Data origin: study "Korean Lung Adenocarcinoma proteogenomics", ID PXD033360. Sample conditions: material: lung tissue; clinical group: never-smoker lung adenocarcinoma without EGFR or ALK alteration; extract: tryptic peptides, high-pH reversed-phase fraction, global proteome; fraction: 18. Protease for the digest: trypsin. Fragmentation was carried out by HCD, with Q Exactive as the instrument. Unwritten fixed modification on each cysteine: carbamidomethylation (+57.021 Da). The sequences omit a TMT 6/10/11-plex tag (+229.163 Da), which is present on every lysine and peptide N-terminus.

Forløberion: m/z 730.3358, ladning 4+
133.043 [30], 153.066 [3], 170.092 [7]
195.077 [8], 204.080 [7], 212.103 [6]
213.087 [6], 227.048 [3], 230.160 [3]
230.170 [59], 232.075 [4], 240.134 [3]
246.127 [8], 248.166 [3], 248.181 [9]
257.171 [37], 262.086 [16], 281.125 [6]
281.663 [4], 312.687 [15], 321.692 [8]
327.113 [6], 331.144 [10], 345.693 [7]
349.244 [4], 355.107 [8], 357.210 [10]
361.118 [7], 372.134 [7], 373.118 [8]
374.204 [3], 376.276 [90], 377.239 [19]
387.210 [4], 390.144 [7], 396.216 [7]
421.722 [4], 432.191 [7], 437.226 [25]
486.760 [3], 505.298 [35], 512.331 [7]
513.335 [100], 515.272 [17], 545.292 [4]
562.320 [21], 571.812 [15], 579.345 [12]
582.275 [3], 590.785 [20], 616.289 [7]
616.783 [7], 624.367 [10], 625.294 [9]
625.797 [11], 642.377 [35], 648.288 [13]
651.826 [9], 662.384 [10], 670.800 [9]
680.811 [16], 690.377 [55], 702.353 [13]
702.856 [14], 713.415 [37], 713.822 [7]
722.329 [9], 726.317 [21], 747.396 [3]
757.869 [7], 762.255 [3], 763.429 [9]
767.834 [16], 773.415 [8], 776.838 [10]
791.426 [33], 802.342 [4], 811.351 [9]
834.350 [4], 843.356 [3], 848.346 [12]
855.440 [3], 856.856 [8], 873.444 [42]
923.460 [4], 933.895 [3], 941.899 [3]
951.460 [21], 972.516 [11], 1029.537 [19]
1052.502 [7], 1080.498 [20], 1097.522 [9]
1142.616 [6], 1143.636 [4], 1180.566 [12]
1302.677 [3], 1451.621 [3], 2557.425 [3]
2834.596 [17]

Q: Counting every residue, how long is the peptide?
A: 20 amino acid residues.

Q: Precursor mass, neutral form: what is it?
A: In daltons, 2917.314, from (m/z − 1.00728) × 4.

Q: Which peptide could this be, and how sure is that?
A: FQGQTCEM(ox)CQTCLGVCAEHK
Confidence in the match: 0.99

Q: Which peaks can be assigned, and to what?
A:
Imm-C(cam)	133.04
internal CA-CO	204.08
tag ion	230.17
internal CA	232.08
y2^2	257.17
internal TC	262.09
y3-H2O^2	312.69
y3^2	321.69
internal CLG	331.14
a1	349.24
y4^2	357.21
internal CAE	361.12
internal QTC-H2O	372.13
y1	376.28
b1	377.24
internal QTC	390.14
internal TCLG	432.19
y5^2	437.23
y6^2	486.76
b2	505.30
y2	513.34
y7^2	515.27
b3-NH3	545.29
b3	562.32
y8^2	571.81
y3-H2O	624.37
y3	642.38
y9^2	651.83
a4	662.38
b4	690.38
y10^2	702.35
y10^2+i	702.86
y4	713.42
y11-NH3^2	757.87
a5	763.43
b5-H2O	773.42
b5	791.43
y5-H2O	855.44
y5	873.44
a6	923.46
b6	951.46
y6	972.52
y7	1029.54
a7	1052.50
b7	1080.50
y8	1142.62
b10-CH4SO	1451.62

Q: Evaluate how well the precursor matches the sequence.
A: Calc. m/z 730.3337, error +2.9 ppm.

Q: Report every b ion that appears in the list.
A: b1, b2, b3, b4, b5, b6 and b7.

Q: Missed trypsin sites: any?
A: No missed cleavages.